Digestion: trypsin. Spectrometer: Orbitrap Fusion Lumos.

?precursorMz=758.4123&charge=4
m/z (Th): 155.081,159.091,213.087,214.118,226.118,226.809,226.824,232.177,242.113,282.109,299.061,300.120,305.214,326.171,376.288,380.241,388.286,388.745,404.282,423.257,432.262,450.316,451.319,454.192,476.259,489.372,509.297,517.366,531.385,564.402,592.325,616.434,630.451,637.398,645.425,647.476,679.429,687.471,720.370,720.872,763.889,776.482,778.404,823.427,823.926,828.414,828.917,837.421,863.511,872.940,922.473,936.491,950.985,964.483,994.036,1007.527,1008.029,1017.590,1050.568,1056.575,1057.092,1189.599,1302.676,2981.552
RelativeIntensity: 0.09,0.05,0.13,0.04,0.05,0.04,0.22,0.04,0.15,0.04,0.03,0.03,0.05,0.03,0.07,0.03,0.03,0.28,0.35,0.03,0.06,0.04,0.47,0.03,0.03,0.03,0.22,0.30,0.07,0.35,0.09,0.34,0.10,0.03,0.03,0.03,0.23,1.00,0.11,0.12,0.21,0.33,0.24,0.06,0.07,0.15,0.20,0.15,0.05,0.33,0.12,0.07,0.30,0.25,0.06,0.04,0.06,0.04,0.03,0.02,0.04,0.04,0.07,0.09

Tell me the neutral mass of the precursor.
From (m/z − 1.00728) × 4 we get 3029.620 Da.

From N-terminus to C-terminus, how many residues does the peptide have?
The peptide is 22 residues long.

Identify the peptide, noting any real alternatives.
{"[TMTpro]-SEAWWPQLHSFAVGLPGSPDLK[TMTpro]": "99%"}

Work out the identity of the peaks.
m/z 451.319: y1+
m/z 564.402: y2+
m/z 776.482: y4+
m/z 872.940: b12++
m/z 950.985: b14++
m/z 388.745: y4++
m/z 964.483: b5+
m/z 778.404: b4+
m/z 679.429: y3+
m/z 509.297: y7++
m/z 763.889: b10++
m/z 828.917: b11-H2O++ iso1
m/z 837.421: b11++
m/z 828.414: b11-H2O++
m/z 242.113: internal-PGS
m/z 213.087: internal-PD
m/z 720.872: b9++ iso1
m/z 922.473: b13++
m/z 720.370: b9++
m/z 592.325: b3+
m/z 155.081: internal-PG
m/z 1302.676: b8+
m/z 936.491: a5+
m/z 432.262: y5++
m/z 1008.029: b15++ iso1
m/z 159.091: imm W
m/z 863.511: y5+
m/z 226.118: internal-PQ
m/z 305.214: cleaved tag
m/z 1189.599: b7+
m/z 1017.590: y7+
m/z 1007.527: b15++
m/z 282.109: internal-SPD-H2O
m/z 300.120: internal-SPD
m/z 423.257: y5-H2O++
m/z 454.192: internal-PGSPD
m/z 476.259: internal-PQLH
m/z 326.171: internal-PDL